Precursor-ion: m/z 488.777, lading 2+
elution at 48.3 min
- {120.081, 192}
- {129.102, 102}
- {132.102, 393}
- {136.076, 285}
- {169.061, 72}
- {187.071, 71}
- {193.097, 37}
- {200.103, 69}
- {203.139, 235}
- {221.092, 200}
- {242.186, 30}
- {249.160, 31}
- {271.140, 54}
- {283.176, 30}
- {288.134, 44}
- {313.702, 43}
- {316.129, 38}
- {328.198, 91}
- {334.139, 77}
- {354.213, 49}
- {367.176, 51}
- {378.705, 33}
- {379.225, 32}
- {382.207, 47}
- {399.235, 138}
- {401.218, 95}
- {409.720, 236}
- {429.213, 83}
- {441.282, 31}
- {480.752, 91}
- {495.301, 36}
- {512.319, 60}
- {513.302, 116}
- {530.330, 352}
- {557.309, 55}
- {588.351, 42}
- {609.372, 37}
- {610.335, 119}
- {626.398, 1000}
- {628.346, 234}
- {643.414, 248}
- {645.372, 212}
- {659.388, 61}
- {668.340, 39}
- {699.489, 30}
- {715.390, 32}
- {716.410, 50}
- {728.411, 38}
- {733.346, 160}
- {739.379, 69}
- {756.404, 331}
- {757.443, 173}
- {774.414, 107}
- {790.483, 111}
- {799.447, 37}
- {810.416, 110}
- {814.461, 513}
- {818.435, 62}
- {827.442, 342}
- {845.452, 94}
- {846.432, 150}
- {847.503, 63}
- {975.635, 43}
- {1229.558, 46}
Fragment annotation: 132.102 [y(1)], 203.139 [y(2)], 530.330 [y(5)], 643.414 [y(6)], 790.483 [y(7)], 847.503 [y(8)], 187.071 [b(2)], 334.139 [b(3)], 774.414 [b(7)], 845.452 [b(8)], 513.302 [y(5)-NH3], 169.061 [b(2)-H2O], 316.129 [b(3)-H2O], 429.213 [b(4)-H2O], 557.309 [b(5)-H2O], 628.346 [b(6)-H2O], 756.404 [b(7)-H2O], 378.705 [b(7)-H2O++], 827.442 [b(8)-H2O], 200.103 [int AQ], 242.186 [int LK], 271.140 [int AQA], 328.198 [int KAQ], 399.235 [int KAQA], 441.282 [int LKAQ], 120.081 [immonium F]
What it could be:
1) EGFLKAQAL (confidence 0.99)
Mods: none | Chemical formula: C45H73N11O13 | Calculated mass: 975.5389 Da | Share of listed intensity explained: 45% | Cleavages seen: 6 of 8 | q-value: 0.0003 | Taxon: Homo sapiens | Residues whose order the peaks leave open: K5-Q7
Likely co-fragmented peptide: YGMPRQIL [z=2] - 221.092 [b(2)], 626.398 [y(5)], 733.346 [b(6)], 757.443 [y(6)], 814.461 [y(7)], 846.432 [b(7)]

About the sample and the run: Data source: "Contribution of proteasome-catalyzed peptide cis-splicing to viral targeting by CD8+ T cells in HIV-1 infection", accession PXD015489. The sample analysed here came from Homo sapiens. Recorded for this sample: strain: C8166; material: T cell line cells; treatment: uninfected; extract: HLA class I-bound peptides (W6/32 immunoprecipitation). Measurement was carried out with no protease digestion. Tandem mass spectra were obtained on Orbitrap Fusion Lumos.